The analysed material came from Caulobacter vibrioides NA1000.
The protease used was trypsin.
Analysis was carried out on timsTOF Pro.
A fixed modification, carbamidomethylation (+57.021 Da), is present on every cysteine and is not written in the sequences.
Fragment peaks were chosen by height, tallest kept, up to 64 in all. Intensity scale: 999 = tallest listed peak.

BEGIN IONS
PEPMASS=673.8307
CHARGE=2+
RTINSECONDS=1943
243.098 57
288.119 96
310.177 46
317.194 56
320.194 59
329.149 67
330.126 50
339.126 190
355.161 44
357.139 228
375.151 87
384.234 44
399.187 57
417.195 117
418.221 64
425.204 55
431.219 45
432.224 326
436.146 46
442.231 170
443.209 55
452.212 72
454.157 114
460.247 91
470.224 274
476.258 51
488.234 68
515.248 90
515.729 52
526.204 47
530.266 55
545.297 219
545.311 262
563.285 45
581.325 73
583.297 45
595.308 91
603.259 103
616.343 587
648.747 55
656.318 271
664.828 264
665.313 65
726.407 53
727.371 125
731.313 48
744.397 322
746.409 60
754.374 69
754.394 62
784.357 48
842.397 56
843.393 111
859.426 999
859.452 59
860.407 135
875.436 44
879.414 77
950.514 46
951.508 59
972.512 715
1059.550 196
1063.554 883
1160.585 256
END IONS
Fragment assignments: b3 at 288.119, y3 at 317.194, b4-18 at 357.139, b4 at 375.151, int TSLD at 417.195, y4 at 432.224, b5-18 at 470.224, b5 at 488.234, y10(2+) at 530.266, y5 at 545.311, b6 at 603.259, y6 at 616.343, prec-18(2+) at 664.828, prec-17(2+) at 665.313, y7-17 at 727.371, b7 at 731.313, y7 at 744.397, b8-18 at 784.357, y8-17 at 842.397, y8 at 859.426, y9 at 972.512, y10 at 1059.550, y11 at 1160.585
Sequence: GETSLDQALDAAR
Confidence: 99%
Theoretical neutral mass: 1345.6474 Da
Matched intensity: 57%
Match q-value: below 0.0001
Protein: tRNA dimethylallyltransferase (miaA, B8GXU1)
Taxon: Caulobacter vibrioides
Precursor neutral mass: 1345.647 Da
Order taken from the database: G1-E2, A11-R13